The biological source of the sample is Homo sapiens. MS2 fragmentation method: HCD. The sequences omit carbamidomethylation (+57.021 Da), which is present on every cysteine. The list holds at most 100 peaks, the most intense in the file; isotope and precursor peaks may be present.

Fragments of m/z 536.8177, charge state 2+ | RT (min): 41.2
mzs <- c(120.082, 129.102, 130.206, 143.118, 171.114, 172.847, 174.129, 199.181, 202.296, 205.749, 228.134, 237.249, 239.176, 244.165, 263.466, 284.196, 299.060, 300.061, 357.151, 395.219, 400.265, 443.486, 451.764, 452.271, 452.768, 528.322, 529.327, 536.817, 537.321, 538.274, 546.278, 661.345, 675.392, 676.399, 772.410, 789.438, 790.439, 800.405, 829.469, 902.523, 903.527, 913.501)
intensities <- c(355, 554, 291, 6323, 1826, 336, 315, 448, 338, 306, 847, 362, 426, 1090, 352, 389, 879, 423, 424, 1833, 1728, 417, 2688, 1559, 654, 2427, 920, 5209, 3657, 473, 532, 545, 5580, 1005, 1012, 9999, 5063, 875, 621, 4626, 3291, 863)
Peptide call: GIINFQRPK 99%
PTMs: none
Taxon: Homo sapiens
Measured neutral mass: 1071.621 Da
Fragment assignments: 789.438 is y6 | 143.118 is a2 | 675.392 is y5 | 536.817 is precursor²⁺ | 790.439 is y6+i | 902.523 is y7 | 537.321 is precursor²⁺+i | 903.527 is y7+i | 451.764 is y7²⁺ | 528.322 is y4 | 395.219 is y6²⁺ | 171.114 is b2 | 400.265 is y3 | 244.165 is y2 | 772.410 is y6-NH3 | 676.399 is y5+i | 529.327 is y4+i | 228.134 is internal-IN | 829.469 is b7 | 129.102 is y1-H2O | 546.278 is internal-NFQR | 284.196 is b3 | 120.082 is immonium F